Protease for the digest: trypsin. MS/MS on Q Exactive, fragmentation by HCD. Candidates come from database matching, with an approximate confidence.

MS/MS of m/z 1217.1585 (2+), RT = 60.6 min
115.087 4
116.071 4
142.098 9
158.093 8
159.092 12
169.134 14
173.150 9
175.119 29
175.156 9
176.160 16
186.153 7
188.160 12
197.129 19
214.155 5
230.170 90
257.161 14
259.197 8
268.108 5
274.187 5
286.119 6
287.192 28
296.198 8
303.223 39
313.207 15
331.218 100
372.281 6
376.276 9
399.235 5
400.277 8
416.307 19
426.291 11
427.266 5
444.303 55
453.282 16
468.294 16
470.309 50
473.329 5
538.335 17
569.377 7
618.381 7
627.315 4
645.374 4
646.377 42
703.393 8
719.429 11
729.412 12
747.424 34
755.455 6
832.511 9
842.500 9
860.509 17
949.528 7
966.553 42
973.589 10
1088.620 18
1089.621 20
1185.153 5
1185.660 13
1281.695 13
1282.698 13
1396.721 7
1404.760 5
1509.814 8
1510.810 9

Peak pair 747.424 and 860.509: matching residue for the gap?
The gap amounts to 113.085; the matching residue is leucine or isoleucine (L/I) at residue mass 113.084.

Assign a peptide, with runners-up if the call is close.
- [TMT6plex]-TLW[Oxidation]TILDVTDQM[Oxidation]WVPVVR | fairly confident

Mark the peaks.
y1 +R at 175.119 | y2 +V at 274.187 | y4 +PV at 470.309 | y5 +V at 569.377 | y6 +W at 755.455 | b1 +[TMT6plex]-T at 331.218 | b2 +L at 444.303 | b3 +W[Oxidation] at 646.377 | b4 +T at 747.424 | b5 +I at 860.509 | b6 +L at 973.589 | b7 +D at 1088.620 | y1-NH3 at 158.093 | y2-NH3 at 257.161 | y4-NH3 at 453.282 | y8-CH4SO at 966.553 | y11-CH4SO at 1281.695 | y12-CH4SO at 1396.721 | y13-CH4SO at 1509.814 | b2-H2O at 426.291 | b4-H2O at 729.412 | b5-H2O at 842.500 | a1 at 303.223 | a2 at 416.307 | a3 at 618.381 | a4 at 719.429 | a5 at 832.511 | prec-CH4SO 2+ at 1185.153 | int VP-CO at 169.134 | int VP at 197.129 | int VPV at 296.198 | W immonium at 159.092 | cleaved tag at 230.170 | b7 isotope at 1089.621 | prec-CH4SO 2+ isotope at 1185.660 | y11-CH4SO isotope at 1282.698 | y13-CH4SO isotope at 1510.810

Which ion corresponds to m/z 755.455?
m/z 755.455 = y6; the last 6 residues (WVPVVR), charge 1+.

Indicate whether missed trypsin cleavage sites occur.
Zero.